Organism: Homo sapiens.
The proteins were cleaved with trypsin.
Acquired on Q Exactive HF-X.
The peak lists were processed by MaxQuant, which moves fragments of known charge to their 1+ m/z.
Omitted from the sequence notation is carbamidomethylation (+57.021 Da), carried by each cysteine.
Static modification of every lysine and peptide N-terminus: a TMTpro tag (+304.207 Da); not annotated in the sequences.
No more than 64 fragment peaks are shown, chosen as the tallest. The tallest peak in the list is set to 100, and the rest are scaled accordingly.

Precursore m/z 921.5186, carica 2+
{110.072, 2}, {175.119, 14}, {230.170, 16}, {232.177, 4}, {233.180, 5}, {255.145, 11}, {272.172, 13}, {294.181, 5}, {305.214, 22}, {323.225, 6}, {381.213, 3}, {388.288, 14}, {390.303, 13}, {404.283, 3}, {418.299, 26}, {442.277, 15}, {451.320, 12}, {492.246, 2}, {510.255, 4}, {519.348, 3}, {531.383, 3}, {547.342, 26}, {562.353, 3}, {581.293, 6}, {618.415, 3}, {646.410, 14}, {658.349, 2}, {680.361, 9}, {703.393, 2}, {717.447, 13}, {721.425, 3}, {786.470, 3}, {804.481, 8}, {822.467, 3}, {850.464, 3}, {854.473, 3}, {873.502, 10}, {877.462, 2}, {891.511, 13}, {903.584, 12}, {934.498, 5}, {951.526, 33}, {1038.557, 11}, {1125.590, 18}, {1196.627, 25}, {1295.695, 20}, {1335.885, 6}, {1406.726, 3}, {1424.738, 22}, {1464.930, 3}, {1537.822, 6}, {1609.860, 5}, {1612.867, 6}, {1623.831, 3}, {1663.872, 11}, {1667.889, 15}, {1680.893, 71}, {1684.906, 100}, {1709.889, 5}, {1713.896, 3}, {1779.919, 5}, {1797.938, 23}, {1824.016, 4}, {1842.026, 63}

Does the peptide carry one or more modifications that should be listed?
No, none to report.

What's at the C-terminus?
Arginine (R).

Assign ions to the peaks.
175.12 (y1 +R), 272.17 (y2 +P), 442.28 (y4 +AV), 658.35 (y6 +SE), 854.47 (y8 +PV), 951.53 (y9 +P), 1038.56 (y10 +S), 1125.59 (y11 +S), 1196.63 (y12 +A), 1295.70 (y13 +V), 1424.74 (y14 +E), 418.30 (b1 +L), 547.34 (b2 +E), 646.41 (b3 +V), 717.45 (b4 +A), 804.48 (b5 +S), 891.51 (b6 +S), 255.15 (y2-NH3), 934.50 (y9-NH3), 1406.73 (y14-H2O), 786.47 (b5-H2O), 873.50 (b6-H2O), 390.30 (a1), 519.35 (a2), 618.42 (a3), 1842.03 (precursor), 294.18 (int PPV), 381.21 (int SPPV), 510.26 (int PPVSE), 581.29 (int PPVSEA), 305.21 (tag ion)

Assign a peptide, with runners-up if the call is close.
- LEVASSPPVSEAVPR 99%

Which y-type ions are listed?
y1, y2, y4, y6, y8, y9, y10, y11, y12, y13 and y14.

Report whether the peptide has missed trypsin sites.
Zero.